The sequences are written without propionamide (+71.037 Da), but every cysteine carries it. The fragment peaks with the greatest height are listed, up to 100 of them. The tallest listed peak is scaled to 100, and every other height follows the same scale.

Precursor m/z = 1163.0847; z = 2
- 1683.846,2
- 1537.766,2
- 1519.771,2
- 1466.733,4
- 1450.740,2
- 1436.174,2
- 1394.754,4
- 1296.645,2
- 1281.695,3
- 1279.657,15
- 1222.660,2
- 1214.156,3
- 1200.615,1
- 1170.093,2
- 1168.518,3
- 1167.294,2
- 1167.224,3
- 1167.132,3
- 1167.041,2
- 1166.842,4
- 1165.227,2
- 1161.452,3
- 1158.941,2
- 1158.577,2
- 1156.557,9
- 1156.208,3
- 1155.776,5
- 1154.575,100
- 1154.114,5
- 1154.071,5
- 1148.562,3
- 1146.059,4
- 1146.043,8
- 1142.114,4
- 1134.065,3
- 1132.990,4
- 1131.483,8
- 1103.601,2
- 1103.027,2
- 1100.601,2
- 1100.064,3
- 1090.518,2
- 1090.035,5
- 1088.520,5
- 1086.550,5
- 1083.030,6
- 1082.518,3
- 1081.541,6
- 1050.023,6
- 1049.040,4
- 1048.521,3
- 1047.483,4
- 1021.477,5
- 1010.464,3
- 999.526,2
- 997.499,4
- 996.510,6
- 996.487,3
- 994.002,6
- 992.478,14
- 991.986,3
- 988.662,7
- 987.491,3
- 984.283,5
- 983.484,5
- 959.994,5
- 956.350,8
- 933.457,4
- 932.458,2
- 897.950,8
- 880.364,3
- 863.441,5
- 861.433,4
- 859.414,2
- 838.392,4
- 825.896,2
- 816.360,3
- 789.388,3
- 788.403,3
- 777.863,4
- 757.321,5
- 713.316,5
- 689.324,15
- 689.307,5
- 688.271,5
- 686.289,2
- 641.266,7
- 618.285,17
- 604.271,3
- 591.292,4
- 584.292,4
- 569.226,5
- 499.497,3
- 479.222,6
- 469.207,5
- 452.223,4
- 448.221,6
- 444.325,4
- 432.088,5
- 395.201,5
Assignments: y5 618.285, y6 689.324, y7 788.403, y8 859.414, y9 996.487, y11 1222.660, y12 1279.657, y19^2 991.986, y20^2 1048.521, b14 1466.733, b15 1537.766, b21^2 1090.035, y17-NH3^2 897.950, y19-NH3^2 983.484, b7-H2O 757.321, b15-H2O 1519.771, b19-NH3^2 959.994, prec-H2O^2 1154.071, prec-NH3^2 1154.575
Suggested sequence: QTIGNSCGTIGLIHAVANNQDK, probability 0.90
Mods: only the fixed ones | Elemental formula: C96H161N31O34S | Backbone bonds with an ion: 10 of 21 | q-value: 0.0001 | Protein: Ubiquitin carboxyl-terminal hydrolase isozyme L1 (UCHL1, P09936) | Residues: 84-105 | Measured neutral mass: 2324.155 Da

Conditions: Sample: Homo sapiens. Cortex homogenised, sarkosyl-insoluble fraction isolated by ultracentrifugation, FASP trypsin digestion with acrylamide alkylation, C18 desalting; nanoElute C18 90 min gradient on timsTOF Pro in DDA-PASEF mode. Sample details: material: cerebral cortex; clinical group: Alzheimer disease; extract: sarkosyl-insoluble fraction. For digestion, trypsin was used. Spectra were acquired on timsTOF Pro.